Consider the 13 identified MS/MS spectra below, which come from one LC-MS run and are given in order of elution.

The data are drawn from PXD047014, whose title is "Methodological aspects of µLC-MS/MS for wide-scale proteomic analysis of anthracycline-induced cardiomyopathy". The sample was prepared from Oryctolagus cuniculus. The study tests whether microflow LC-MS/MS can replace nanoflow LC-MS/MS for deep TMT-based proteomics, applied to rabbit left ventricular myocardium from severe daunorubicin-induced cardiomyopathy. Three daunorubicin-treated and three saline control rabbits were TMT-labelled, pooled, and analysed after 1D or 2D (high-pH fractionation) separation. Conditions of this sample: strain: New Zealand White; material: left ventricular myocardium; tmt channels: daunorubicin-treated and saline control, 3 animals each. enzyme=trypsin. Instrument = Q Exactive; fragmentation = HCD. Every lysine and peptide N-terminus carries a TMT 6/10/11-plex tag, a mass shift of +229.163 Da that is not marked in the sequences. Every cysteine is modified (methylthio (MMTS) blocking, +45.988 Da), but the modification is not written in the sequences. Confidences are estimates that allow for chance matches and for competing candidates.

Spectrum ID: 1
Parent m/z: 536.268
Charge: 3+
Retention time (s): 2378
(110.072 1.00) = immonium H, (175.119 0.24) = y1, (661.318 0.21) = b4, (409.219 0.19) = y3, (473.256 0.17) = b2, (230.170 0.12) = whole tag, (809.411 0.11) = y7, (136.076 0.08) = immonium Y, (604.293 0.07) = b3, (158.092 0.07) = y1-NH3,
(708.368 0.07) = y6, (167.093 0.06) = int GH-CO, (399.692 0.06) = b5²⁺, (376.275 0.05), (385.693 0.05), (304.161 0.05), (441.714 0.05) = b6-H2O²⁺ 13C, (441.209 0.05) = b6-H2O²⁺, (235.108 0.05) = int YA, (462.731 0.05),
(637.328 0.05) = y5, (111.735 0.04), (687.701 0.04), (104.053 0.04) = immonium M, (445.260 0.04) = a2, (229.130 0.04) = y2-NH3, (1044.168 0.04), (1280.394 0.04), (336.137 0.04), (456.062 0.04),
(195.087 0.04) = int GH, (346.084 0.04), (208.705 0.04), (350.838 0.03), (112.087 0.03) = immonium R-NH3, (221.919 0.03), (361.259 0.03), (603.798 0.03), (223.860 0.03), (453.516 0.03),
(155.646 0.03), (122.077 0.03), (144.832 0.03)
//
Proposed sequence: NEMGHTALDYAR
Probability: 0.99
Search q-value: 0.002
Stretches of unproven order: N1-E2, L8-D9, Y10-A11

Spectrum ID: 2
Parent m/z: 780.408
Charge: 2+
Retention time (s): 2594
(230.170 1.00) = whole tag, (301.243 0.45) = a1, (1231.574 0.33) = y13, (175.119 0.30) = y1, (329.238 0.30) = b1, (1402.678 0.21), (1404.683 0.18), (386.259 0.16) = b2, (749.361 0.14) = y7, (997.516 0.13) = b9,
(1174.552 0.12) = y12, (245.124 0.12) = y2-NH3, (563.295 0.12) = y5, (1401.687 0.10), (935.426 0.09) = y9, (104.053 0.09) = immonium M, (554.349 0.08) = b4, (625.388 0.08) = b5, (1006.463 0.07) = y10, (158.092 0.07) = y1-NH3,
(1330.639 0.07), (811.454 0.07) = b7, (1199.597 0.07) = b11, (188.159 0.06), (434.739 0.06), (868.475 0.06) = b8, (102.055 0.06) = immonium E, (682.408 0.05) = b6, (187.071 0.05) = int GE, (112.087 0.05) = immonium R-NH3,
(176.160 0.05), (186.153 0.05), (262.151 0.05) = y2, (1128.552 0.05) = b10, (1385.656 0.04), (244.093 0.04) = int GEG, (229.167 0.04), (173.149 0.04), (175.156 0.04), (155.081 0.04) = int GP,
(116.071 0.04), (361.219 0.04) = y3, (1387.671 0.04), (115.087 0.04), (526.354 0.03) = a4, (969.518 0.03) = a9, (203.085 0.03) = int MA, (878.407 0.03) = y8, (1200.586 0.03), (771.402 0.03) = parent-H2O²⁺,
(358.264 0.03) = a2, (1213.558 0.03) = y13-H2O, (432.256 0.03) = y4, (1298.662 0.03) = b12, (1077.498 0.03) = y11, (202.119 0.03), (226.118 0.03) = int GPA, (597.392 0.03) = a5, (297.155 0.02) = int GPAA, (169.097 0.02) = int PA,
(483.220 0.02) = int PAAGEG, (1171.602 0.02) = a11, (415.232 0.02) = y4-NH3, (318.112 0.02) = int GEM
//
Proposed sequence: VGPAAGEGEMAVSR
Probability: 0.99
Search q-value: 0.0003
Stretches of unproven order: none

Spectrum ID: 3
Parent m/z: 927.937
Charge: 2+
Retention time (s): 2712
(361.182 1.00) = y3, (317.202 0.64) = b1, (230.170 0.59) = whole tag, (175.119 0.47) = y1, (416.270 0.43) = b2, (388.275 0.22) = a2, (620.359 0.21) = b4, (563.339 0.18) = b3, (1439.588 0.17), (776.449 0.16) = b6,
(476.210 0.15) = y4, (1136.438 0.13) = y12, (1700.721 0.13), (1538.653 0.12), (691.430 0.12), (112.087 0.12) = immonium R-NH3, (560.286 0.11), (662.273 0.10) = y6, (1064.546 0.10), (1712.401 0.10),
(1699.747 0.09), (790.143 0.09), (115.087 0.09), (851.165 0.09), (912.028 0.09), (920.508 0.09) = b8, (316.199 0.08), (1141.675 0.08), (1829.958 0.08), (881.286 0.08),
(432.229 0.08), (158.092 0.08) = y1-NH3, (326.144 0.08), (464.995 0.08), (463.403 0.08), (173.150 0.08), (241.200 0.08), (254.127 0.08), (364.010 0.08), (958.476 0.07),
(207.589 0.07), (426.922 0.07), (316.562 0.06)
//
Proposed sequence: SVFGVGSGGSEGEDGER
Probability: 0.99
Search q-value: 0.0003
Stretches of unproven order: S7-G8, G9-E11, G12-E13, G15-E16

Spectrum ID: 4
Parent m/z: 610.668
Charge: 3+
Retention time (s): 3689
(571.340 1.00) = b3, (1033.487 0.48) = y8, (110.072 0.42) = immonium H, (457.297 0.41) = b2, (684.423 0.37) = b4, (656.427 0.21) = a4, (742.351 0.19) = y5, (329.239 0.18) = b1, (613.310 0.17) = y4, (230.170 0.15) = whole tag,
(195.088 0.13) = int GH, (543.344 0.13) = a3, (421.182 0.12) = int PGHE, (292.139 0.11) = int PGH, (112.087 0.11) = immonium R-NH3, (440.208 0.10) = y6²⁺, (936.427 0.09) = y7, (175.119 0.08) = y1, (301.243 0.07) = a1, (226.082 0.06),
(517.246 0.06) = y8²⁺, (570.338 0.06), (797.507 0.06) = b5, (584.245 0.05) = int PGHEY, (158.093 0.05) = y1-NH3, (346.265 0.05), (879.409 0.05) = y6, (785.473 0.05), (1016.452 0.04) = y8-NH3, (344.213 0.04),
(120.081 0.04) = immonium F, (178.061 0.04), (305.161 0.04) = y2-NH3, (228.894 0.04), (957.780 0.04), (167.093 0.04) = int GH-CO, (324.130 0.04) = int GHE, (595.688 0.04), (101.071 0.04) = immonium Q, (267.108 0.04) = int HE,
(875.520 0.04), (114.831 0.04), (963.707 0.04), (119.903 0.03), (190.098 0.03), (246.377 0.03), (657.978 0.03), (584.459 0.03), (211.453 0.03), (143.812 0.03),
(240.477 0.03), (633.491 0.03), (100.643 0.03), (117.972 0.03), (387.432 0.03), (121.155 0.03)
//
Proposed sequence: VQNLIPGHEYQFR
Probability: 0.99
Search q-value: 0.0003
Stretches of unproven order: Y10-F12

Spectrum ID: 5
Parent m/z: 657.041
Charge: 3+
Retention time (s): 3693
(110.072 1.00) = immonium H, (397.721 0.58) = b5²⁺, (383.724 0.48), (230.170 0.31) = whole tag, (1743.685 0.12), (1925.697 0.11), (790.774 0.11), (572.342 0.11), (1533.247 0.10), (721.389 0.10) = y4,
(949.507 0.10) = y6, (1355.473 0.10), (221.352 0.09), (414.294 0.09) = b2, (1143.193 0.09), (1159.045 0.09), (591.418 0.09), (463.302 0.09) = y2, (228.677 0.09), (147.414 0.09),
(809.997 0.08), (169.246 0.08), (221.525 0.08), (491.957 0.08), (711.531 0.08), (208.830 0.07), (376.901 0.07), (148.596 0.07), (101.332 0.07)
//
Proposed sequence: AIQDHLLEVEESK
Probability: 0.90
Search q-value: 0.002
Stretches of unproven order: A1-I2, Q3-H5, E8-V9, S12-K13

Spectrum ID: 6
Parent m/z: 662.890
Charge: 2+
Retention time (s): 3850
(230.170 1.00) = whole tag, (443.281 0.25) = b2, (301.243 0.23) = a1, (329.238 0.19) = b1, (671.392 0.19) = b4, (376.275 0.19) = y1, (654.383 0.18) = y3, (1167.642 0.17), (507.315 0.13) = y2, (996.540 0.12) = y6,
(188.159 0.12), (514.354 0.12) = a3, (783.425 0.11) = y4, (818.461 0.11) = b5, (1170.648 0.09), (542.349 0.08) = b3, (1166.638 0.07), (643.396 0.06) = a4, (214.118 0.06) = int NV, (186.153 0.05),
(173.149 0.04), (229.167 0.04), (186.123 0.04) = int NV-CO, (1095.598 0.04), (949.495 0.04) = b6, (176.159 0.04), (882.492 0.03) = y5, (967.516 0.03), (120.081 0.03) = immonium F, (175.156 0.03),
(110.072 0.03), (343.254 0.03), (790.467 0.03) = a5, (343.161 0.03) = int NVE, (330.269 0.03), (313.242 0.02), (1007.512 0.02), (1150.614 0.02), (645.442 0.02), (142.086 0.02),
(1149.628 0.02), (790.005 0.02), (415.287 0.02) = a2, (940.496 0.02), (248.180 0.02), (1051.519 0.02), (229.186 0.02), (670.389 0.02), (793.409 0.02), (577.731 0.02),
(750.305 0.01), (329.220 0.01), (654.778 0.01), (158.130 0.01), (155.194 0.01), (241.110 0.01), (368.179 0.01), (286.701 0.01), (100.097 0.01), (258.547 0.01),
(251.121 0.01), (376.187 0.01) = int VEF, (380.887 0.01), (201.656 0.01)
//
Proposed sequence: VNVEFMK
Probability: 0.99
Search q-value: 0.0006
Stretches of unproven order: none

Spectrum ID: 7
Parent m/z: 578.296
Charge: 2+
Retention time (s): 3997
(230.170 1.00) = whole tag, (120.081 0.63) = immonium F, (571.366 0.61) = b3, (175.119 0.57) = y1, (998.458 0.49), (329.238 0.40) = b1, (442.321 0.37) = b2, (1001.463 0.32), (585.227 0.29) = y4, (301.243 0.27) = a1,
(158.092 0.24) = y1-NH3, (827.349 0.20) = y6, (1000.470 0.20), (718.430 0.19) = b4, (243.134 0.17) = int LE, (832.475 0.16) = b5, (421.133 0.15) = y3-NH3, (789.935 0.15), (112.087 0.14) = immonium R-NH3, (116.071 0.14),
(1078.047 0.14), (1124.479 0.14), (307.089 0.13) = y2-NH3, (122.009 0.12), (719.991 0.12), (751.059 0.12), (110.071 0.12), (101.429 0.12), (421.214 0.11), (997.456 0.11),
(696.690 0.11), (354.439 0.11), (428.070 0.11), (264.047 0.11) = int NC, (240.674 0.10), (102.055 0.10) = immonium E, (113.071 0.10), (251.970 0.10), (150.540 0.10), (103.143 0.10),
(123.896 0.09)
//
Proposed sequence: VLEFNCR
Probability: 0.98
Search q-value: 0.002
Stretches of unproven order: none

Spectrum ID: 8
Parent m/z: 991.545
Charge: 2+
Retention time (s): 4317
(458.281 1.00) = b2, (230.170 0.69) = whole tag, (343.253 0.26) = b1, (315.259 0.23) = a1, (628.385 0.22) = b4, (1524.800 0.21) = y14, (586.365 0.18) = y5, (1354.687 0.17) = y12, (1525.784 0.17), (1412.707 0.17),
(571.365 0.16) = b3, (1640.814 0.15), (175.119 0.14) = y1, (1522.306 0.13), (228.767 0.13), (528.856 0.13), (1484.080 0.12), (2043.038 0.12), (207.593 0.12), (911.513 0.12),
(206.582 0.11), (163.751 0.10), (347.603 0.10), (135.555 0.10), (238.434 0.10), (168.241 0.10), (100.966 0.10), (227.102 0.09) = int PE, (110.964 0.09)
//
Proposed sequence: LDLGPEAENVELIQGR
Probability: 0.90
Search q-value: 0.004
Stretches of unproven order: P5-E11, L12-G15

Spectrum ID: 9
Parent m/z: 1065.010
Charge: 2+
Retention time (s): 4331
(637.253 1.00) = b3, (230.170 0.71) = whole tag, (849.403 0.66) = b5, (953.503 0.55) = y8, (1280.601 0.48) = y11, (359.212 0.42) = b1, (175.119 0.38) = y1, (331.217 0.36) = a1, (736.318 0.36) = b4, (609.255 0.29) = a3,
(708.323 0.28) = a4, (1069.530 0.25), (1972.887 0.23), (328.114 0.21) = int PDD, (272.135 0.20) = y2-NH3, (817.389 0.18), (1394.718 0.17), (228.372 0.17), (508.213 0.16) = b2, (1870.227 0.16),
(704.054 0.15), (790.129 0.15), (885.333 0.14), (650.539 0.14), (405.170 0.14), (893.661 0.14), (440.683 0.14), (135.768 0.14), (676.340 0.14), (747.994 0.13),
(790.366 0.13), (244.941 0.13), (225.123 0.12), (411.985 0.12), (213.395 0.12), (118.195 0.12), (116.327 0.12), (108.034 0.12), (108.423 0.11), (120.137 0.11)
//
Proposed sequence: ECEVLPDDTVSTLYNR
Probability: 0.90
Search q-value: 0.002
Stretches of unproven order: P6-D8, T9-N15

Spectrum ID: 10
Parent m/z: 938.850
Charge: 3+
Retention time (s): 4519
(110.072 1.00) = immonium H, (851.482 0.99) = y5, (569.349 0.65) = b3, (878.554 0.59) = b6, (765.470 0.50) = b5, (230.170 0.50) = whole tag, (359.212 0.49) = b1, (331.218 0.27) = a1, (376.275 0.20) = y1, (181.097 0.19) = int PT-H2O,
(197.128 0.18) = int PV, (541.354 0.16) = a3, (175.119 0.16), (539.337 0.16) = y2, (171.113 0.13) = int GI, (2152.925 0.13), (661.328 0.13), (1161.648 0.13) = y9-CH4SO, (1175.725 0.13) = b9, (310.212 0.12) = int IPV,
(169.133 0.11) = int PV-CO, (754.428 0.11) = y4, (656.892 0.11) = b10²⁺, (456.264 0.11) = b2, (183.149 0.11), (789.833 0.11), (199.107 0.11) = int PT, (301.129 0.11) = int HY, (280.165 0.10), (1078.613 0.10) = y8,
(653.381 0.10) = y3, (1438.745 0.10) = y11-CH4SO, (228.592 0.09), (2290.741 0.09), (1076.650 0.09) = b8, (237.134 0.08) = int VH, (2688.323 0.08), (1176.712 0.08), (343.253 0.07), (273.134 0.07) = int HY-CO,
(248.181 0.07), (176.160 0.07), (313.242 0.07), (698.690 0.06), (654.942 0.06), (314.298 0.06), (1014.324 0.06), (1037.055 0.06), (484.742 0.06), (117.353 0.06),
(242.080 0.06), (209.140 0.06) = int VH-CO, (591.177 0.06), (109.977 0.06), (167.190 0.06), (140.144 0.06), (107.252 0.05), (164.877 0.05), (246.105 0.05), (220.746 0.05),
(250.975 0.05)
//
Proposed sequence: EPIPVLPTVHYNM(ox)GGIPTNYK
Probability: 0.99
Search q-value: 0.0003
Stretches of unproven order: P4-V5, P7-T8, Y11-M13, G14-I16

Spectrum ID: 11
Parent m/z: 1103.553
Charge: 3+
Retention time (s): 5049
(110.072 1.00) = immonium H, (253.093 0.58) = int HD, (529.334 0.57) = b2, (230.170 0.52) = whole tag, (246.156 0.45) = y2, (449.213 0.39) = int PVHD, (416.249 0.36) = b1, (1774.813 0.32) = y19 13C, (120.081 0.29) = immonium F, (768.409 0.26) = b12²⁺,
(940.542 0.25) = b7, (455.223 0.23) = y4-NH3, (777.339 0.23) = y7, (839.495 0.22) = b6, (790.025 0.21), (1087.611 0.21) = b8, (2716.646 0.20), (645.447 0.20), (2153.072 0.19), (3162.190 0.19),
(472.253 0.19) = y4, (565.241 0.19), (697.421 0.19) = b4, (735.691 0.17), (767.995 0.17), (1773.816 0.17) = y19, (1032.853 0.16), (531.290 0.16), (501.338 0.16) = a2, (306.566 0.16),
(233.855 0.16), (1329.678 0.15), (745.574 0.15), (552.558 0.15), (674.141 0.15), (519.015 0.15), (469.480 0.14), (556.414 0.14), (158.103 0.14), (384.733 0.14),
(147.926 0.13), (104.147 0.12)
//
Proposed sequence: WLPAAATFPVHDPASGAALGSVADCGVPEAR
Probability: 0.90
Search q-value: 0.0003
Stretches of unproven order: P3-A4, P9-D12, P13-D24, C25-V27, P28-E29, A30-R31

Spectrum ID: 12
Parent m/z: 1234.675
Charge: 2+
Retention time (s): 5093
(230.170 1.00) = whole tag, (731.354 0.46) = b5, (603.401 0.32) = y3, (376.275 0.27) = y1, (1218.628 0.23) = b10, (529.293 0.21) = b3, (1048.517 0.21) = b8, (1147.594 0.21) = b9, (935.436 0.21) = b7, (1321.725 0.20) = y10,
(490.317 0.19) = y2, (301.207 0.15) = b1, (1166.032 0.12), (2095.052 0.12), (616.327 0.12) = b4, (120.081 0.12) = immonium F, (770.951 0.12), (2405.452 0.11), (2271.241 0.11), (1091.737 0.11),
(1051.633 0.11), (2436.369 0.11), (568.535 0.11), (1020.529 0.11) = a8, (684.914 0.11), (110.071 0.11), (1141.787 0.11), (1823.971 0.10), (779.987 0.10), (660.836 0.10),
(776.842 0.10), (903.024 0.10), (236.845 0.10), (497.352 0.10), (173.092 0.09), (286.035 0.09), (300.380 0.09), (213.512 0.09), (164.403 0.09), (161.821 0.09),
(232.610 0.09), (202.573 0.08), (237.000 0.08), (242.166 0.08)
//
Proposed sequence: ANNSDFGLVAAVFTNDINK
Probability: 0.90
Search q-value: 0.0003
Stretches of unproven order: F6-G7, A11-D16

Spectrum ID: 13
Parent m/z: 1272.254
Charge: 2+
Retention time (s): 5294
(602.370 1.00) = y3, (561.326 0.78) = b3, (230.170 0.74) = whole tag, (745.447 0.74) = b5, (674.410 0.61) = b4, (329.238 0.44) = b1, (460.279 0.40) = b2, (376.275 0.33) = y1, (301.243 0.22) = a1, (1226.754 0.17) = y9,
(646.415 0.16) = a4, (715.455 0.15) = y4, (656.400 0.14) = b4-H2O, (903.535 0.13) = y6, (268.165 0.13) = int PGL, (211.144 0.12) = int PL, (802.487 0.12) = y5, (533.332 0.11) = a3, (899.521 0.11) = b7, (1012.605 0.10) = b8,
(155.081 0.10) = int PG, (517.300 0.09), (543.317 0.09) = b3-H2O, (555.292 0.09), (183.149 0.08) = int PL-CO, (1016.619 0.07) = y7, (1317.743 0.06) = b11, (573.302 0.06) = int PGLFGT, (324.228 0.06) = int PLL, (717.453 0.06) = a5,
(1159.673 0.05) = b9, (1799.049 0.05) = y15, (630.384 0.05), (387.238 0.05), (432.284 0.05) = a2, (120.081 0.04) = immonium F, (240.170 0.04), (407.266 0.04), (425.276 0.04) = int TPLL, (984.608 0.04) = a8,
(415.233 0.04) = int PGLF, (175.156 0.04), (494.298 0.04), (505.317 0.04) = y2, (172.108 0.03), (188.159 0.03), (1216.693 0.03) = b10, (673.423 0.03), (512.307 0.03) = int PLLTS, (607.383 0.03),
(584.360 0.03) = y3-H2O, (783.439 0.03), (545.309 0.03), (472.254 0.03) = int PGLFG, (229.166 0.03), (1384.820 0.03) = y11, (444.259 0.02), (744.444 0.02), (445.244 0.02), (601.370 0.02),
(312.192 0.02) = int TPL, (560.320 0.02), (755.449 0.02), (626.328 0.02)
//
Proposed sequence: VMTIAPGLFGTPLLTSLPEK
Probability: 0.99
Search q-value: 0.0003
Stretches of unproven order: P6-G7, P12-L13